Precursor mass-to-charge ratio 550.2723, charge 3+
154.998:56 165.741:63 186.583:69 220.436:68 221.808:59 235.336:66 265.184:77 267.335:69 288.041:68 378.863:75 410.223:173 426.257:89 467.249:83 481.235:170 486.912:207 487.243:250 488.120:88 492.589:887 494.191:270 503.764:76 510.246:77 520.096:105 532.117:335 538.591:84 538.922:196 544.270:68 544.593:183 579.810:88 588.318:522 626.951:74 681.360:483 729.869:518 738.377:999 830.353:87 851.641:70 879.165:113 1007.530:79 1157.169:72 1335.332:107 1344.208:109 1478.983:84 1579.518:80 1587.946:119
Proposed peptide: [Acetyl]-MNWNKGGPGTKRGFG
Match confidence: 0.90
Formula: C72H109N23O20S
Calculated mass: 1647.7940 Da
Precursor mass error: +0.7 ppm
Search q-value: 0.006
Taxon: Homo sapiens
Precursor neutral mass: 1647.795 Da
Marked peaks: y8++ (410.223); y10++ (467.249); y14+++ (492.589); precursor-H2O+++ (544.270); precursor-NH3+++ (544.593); y12-NH3++ (579.810); y12++ (588.318); y13++ (681.360); y14-NH3++ (729.869); y14++ (738.377); b7 (830.353)

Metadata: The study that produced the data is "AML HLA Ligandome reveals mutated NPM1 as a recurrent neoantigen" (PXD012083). This one is from Homo sapiens. The peptides under study were measured in the absence of a protease digestion step. Fragmented using CID.